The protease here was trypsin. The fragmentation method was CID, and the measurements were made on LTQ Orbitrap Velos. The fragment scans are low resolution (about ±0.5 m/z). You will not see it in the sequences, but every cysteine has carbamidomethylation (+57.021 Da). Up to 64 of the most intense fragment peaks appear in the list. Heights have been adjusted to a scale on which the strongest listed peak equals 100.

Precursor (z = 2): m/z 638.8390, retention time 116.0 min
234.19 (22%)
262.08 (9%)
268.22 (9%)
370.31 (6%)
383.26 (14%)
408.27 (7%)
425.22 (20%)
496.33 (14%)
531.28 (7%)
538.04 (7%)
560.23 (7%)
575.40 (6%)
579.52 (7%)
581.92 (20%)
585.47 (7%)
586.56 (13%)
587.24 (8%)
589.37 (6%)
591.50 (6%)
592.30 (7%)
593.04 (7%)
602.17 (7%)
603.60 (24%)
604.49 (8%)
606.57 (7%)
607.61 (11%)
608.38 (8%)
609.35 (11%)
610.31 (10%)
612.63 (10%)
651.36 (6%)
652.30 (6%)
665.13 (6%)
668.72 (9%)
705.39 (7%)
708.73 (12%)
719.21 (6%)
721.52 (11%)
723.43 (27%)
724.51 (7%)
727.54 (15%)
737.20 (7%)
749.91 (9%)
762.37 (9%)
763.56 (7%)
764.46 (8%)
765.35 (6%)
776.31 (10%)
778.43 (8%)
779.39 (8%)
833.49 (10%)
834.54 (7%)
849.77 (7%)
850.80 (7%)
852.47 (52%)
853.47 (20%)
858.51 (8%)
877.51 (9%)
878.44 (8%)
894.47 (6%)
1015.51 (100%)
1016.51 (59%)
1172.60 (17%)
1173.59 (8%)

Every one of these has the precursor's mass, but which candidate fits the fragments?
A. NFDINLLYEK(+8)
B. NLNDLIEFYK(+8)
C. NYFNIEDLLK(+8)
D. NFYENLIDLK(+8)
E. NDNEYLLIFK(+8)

D, that is, NFYENLIDLK(+8).

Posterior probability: 99%
Interpreted peaks: 234.19 is a2; 262.08 is b2; 268.22 is y2; 383.26 is y3; 408.27 is b3-17; 425.22 is b3; 496.33 is y4; 581.92 is y9(2+); 591.50 is y5-18; 592.30 is y5-17; 609.35 is y5; 651.36 is b5-17; 705.39 is y6-18; 723.43 is y6; 724.51 is y6 M+1; 852.47 is y7; 853.47 is y7 M+1; 894.47 is b7; 1015.51 is y8; 1016.51 is y8 M+1